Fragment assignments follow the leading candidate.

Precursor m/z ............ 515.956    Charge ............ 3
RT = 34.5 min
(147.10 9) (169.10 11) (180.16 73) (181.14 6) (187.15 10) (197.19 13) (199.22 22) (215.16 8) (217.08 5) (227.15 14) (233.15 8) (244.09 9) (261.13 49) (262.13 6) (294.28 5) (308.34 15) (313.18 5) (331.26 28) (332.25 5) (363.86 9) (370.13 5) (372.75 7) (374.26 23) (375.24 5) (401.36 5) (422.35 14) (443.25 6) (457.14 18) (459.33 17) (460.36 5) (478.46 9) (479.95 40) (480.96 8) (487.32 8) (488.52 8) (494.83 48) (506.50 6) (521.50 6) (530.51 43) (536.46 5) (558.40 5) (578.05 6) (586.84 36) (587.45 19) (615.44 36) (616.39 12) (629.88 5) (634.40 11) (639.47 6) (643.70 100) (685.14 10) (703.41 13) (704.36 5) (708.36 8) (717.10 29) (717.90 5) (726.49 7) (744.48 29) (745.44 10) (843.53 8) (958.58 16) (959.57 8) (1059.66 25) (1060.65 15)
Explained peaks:
  147.10 y1 +K
  331.26 y3 +PS
  459.33 y4 +K
  558.40 y5 +V
  615.44 y6 +G
  308.34 y6++
  744.48 y7 +E
  372.75 y7++
  843.53 y8 +V
  422.35 y8++
  958.58 y9 +D
  479.95 y9++
  1059.66 y10 +T
  530.51 y10++
  586.84 y11++ +L
  643.70 y12++ +L
  717.10 y13++ +M(ox)
  478.46 y13+++
  261.13 b2 +LM(ox)
  374.26 b3 +L
  487.32 b4 +L
  703.41 b6 +TD
  494.83 b9++ +VEG
  217.08 y2-NH3
  313.18 y3-H2O
  726.49 y7-H2O
  363.86 y7-H2O++
  521.50 y10-H2O++
  578.05 y11-H2O++
  634.40 y12-H2O++
  233.15 a2
  375.24 b3 13C
  460.36 y4 13C
  616.39 y6 13C
  704.36 b6 13C
  745.44 y7 13C
  959.57 y9 13C
  1060.65 y10 13C
Potential peptides:
* LM(ox)LLTDVEGVKPSK - secure
Mods: oxidation on M2
Molecular formula: C68H120N16O22S
Intensity explained: 71%
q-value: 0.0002
Organism: Ruminiclostridium cellulolyticum
Residues whose order the peaks leave open: P12-S13

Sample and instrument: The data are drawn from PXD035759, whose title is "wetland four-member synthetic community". Recorded for this sample: organism: Ruminiclostridium cellulolyticum + Desulfovibrio vulgaris + Methanospirillum hungatei + Methanosaeta concilii; strain: H10 + Hildenborough + JF-1 + GP6; material: cells (quad-culture cell pellet); medium: modified VM medium with 10 g/L cellulose. Proteolysis was carried out with trypsin. Setup: LTQ Orbitrap Elite, HCD. Fragments were measured at unit resolution, so match them within 0.5 m/z.